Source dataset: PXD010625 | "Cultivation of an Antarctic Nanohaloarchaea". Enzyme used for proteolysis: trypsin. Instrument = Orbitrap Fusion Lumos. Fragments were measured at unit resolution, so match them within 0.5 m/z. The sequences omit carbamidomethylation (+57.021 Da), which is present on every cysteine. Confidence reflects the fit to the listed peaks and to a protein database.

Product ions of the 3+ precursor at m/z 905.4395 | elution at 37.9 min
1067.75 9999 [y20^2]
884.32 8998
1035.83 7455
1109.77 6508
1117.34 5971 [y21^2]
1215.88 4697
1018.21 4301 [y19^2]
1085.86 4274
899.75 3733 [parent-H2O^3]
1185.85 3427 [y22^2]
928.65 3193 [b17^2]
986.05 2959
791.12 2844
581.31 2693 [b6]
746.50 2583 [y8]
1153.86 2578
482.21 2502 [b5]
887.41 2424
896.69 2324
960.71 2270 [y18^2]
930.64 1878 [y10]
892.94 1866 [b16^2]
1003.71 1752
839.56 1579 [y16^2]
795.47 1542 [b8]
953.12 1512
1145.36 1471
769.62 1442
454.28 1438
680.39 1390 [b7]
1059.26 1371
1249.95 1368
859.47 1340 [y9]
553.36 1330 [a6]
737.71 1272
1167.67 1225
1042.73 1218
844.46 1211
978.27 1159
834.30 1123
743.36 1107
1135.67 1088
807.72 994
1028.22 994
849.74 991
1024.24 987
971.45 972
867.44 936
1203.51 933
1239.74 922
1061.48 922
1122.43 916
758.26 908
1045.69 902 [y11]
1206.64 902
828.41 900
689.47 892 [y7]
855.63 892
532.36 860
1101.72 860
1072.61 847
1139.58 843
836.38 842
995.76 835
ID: GGTEHVVDEIERAM[Oxidation]EDAIGGVSSALR
Confidence: 0.90
PTMs: oxidation on M14 | Theoretical neutral mass: 2713.2977 Da | Precursor mass error: -0.4 ppm | Matched intensity: 39% | Neutral mass: 2713.297 Da | Stretches of unproven order: G1-E4, E9-I10, E11-E15, G20-R26